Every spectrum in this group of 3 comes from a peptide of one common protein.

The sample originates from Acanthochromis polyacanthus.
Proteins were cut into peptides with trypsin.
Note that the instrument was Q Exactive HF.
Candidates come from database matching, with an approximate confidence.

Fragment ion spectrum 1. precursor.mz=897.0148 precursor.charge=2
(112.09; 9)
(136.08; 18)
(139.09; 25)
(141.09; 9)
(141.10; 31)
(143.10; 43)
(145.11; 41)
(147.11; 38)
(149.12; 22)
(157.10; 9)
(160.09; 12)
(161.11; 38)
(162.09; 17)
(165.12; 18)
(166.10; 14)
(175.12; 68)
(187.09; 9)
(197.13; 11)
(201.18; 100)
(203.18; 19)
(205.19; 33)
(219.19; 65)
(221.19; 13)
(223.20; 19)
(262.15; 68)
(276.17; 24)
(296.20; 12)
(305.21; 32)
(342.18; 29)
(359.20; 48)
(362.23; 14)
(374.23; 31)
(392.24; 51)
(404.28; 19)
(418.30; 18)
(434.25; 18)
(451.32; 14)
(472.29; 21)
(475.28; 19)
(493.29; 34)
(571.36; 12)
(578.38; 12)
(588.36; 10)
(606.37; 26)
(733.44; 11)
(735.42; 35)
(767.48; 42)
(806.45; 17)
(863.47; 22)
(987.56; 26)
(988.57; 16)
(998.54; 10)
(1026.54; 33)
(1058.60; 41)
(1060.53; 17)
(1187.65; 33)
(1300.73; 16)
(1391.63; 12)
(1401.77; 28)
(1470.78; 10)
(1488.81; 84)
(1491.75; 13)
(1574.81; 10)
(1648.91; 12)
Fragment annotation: {"y1+": 175.12, "y2+": 262.15, "y3+": 359.20, "y4+": 472.29, "y5+": 571.36, "y7+": 767.48, "y9+": 987.56, "y10+": 1058.60, "y11+": 1187.65, "y12+": 1300.73, "y13+": 1401.77, "b1+": 392.24, "b2+": 493.29, "b3+": 606.37, "b4+": 735.42, "b5+": 806.45, "b6+": 863.47, "b7+": 1026.54, "y3-NH3+": 342.18, "b2-H2O+": 475.28, "b3-H2O+": 588.36, "a3+": 578.38, "internal PV": 197.13, "internal PVV": 296.20, "imm(R-NH3)": 112.09, "imm(Y)": 136.08, "tag ion": 305.21}
Sequences that fit:
1. [iTRAQ8plex]-STIEAGYPVVLPSR	0.90

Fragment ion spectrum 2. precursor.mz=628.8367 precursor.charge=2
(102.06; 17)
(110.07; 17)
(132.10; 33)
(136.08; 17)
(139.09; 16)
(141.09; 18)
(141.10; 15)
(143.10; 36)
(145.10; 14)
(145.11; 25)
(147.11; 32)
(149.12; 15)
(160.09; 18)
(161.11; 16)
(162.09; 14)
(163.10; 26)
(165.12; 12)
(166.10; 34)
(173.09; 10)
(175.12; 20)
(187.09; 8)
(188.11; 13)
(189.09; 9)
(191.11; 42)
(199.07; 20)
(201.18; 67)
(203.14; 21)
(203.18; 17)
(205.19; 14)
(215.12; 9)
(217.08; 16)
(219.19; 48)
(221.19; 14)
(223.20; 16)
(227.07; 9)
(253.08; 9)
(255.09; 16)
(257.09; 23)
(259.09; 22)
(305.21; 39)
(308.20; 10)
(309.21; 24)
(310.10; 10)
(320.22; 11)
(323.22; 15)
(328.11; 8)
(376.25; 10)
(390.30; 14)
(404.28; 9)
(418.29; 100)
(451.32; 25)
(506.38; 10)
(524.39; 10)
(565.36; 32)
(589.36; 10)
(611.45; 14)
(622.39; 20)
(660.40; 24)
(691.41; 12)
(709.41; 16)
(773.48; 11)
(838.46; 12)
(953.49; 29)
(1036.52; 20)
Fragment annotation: {"y1+": 132.10, "y2+": 203.14, "b1+": 418.29, "b2+": 565.36, "b3+": 622.39, "b4+": 709.41, "b5+": 838.46, "b6+": 953.49, "b4-H2O+": 691.41, "b7-H2O+": 1036.52, "a1+": 390.30, "imm(E)": 102.06, "tag ion": 305.21}
Sequences that fit:
1. [iTRAQ8plex]-IFGSEDTAL	0.99

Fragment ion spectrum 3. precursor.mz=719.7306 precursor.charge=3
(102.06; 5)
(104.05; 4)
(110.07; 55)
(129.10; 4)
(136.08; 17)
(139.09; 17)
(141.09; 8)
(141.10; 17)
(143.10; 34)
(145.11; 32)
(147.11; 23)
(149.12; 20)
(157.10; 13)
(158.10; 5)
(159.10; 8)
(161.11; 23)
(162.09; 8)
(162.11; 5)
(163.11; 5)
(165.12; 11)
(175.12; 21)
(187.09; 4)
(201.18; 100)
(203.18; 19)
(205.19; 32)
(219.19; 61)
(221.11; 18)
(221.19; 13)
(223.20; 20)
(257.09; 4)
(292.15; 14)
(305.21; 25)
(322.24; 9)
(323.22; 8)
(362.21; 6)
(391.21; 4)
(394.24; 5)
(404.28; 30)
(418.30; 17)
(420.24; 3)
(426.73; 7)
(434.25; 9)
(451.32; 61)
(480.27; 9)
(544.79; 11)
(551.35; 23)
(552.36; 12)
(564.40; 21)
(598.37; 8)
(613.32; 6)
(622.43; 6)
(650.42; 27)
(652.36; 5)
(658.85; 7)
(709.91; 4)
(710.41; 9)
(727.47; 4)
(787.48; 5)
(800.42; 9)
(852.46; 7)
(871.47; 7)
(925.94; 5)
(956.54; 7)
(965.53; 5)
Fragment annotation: {"y1+": 451.32, "y2+": 564.40, "y3+": 727.47, "y5+": 956.54, "b1+": 404.28, "b2+": 551.35, "b3+": 650.42, "b4+": 787.48, "b4++": 394.24, "b6++": 480.27, "b7++": 544.79, "b9++": 658.85, "a3+": 622.43, "imm(E)": 102.06, "imm(H)": 110.07, "imm(Y)": 136.08, "tag ion": 305.21}
Sequences that fit:
1. [iTRAQ8plex]-VFVHGDELDNYLK[iTRAQ8plex]	0.99

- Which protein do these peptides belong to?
  Retinaldehyde-binding protein 1-like (A0A3Q1FB40).

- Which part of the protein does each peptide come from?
  STIEAGYPVVLPSR (137-150), VFVHGDELDNYLK (265-277), IFGSEDTAL (304-312).

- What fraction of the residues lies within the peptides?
  The peptides include 36 of the 312 residues of the protein (12%).